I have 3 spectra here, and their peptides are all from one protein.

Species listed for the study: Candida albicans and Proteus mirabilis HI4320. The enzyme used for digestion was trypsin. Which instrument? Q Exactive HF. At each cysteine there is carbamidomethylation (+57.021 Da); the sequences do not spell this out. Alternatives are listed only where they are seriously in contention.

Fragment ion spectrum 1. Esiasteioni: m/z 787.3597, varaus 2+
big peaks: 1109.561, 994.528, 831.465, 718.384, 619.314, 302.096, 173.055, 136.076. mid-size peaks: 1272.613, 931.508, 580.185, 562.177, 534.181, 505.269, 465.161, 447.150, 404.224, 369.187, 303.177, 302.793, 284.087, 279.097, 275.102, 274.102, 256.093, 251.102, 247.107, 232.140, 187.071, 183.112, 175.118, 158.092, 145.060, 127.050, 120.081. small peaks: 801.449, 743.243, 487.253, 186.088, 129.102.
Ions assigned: 136.076 is imm(Y), 145.060 is a2, 158.092 is y1-17, 173.055 is b2, 175.118 is y1, 187.071 is GE internal, 232.140 is y2, 251.102 is YD-28 internal, 274.102 is a3, 279.097 is YD internal, 284.087 is b3-18, 302.096 is b3, 303.177 is y3, 404.224 is y4, 447.150 is b4-18, 465.161 is b4, 505.269 is y5, 562.177 is b5-18, 580.185 is b5, 619.314 is y6, 718.384 is y7, 743.243 is b6, 831.465 is y8, 994.528 is y9, 1109.561 is y10, 1272.613 is y11
Top hit: N[Deamidated]GEYDYIVNTTAGR
Estimated confidence: confident, 99%

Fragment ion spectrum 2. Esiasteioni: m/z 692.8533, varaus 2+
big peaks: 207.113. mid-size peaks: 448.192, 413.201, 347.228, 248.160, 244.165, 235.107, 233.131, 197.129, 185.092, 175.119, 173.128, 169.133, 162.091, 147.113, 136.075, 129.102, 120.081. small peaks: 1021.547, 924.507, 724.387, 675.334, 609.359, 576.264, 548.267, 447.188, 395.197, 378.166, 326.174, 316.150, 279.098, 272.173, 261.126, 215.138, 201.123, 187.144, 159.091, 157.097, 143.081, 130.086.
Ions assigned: 120.081 is imm(F), 129.102 is y1-18, 130.086 is y1-17, 136.075 is imm(Y), 147.113 is y1, 157.097 is PS-28 internal, 173.128 is SI-28 internal, 185.092 is PS internal, 201.123 is SI internal, 207.113 is a2, 235.107 is b2, 248.160 is y2, 279.098 is DY internal, 316.150 is SID internal, 347.228 is y3, 378.166 is DYV internal, 413.201 is PSID internal, 576.264 is PSIDY internal, 609.359 is y5, 675.334 is PSIDYV internal, 724.387 is y6, 924.507 is y8, 1021.547 is y9
Top hit: SFEPSIDYVVTK
Estimated confidence: confident, 99%

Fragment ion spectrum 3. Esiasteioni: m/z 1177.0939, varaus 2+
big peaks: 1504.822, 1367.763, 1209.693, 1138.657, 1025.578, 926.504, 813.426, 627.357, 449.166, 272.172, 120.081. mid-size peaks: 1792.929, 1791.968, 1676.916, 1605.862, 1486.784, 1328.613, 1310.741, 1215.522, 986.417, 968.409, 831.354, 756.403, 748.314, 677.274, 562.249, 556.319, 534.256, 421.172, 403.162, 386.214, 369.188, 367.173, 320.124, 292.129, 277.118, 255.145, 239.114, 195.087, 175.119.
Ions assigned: 120.081 is imm(F), 175.119 is y1, 195.087 is HG internal, 239.114 is TH internal, 255.145 is y2-17, 272.172 is y2, 277.118 is FE internal, 292.129 is a3, 320.124 is b3, 367.173 is ATHG internal, 369.188 is y3-17, 386.214 is y3, 421.172 is a4, 449.166 is b4, 534.256 is a5, 556.319 is y5, 562.249 is b5, 627.357 is y6, 677.274 is b6, 748.314 is b7, 756.403 is y7, 813.426 is y8, 831.354 is b8-18, 926.504 is y9, 968.409 is b9-18, 986.417 is b9, 1025.578 is y10, 1138.657 is y11, 1209.693 is y12, 1215.522 is b12, 1310.741 is y13, 1328.613 is b13, 1367.763 is y14, 1504.822 is y15, 1605.862 is y16, 1676.916 is y17
Top hit: N[Deamidated]GFELDATHGTAIVLGEAGINPR
Estimated confidence: probable, 95%

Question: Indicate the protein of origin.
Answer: Carbamoyl phosphate synthase large chain (carB, B4F2U1, Proteus mirabilis).

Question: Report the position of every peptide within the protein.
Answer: SFEPSIDYVVTK (347-358), NGFELDATHGTAIVLGEAGINPR (967-989), NGEYDYIVNTTAGR (1007-1020).

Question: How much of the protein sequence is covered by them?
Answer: That is 49 of 1075 residues, so 5%.